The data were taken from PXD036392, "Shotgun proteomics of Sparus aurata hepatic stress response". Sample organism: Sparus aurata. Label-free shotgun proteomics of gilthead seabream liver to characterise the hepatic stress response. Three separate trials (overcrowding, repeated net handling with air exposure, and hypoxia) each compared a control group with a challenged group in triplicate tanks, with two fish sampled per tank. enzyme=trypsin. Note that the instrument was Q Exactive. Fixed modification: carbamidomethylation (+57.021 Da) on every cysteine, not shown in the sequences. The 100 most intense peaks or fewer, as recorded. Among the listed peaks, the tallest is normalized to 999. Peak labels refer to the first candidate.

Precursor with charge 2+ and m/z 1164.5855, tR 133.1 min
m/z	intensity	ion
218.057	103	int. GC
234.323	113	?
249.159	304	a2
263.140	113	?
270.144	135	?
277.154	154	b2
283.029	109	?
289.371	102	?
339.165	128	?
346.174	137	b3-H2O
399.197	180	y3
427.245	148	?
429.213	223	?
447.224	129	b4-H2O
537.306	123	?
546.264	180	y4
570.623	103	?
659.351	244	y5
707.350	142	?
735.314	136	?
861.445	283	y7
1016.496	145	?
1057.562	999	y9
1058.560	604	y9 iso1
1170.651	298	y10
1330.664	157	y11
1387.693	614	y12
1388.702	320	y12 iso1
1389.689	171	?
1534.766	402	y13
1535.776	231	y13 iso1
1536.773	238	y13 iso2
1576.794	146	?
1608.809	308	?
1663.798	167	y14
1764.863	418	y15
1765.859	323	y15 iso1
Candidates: {"YISTVTEFGCIPVTTLFHDK": "very strong, 99%"}
Elemental formula: C107H162N24O32S | Share of listed intensity explained: 73% | Backbone bonds with an ion: 12 of 19 | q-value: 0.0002 | Protein match: Ependymin-2-like (LOC115590600, A0A671U283) | Protein positions: 147-166 | Residues whose order the peaks leave open: Y1-I2, S3-V5, P12-V13, H18-K20